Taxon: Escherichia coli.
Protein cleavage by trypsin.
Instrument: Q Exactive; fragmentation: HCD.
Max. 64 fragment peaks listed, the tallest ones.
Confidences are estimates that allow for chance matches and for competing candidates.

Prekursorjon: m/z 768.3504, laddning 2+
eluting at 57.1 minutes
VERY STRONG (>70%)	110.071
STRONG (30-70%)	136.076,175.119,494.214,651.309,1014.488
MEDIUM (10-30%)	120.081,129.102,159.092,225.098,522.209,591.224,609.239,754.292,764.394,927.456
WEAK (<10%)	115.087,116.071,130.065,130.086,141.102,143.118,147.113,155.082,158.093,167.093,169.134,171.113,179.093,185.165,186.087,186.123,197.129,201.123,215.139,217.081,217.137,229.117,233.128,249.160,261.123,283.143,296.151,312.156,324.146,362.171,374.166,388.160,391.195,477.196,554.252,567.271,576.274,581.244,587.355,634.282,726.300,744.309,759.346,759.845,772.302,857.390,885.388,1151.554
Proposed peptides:
* (-17.03)-QSWHSYIPYTDR (confident)
PTMs: cyclisation to pyroglutamate on the N-terminus | Chemical formula: C71H94N18O21 | Monoisotopic mass: 1534.6841 Da | Error: +1.4 ppm | Intensity explained: 77% | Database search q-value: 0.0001 | Source protein: NADH-quinone oxidoreductase subunit C/D (nuoC, Q8XCW9) | Residues: 263-274 | Organism: Escherichia coli
Ions assigned: {"Imm-H": 110.071, "Imm-Y": 136.076, "y1-NH3": 158.093, "Imm-W": 159.092, "y1": 175.119, "internal TD": 217.081, "internal HS": 225.098, "internal PY-CO": 233.128, "internal PY": 261.123, "internal WH-CO": 296.151, "internal WH": 324.146, "internal PYT": 362.171, "y3-NH3": 374.166, "internal HSY": 388.160, "y3": 391.195, "internal PYTD": 477.196, "a4": 494.214, "b4": 522.209, "y4": 554.252, "y9-H2O++": 567.271, "y9++": 576.274, "a5": 581.244, "b5": 609.239, "y5-NH3": 634.282, "y5": 651.309, "a6": 744.309, "b6-H2O": 754.292, "prec-H2O++": 759.346, "prec-H2O++ iso1": 759.845, "y6": 764.394, "b6": 772.302, "a7": 857.390, "b7": 885.388, "y7": 927.456, "y8": 1014.488, "y9": 1151.554}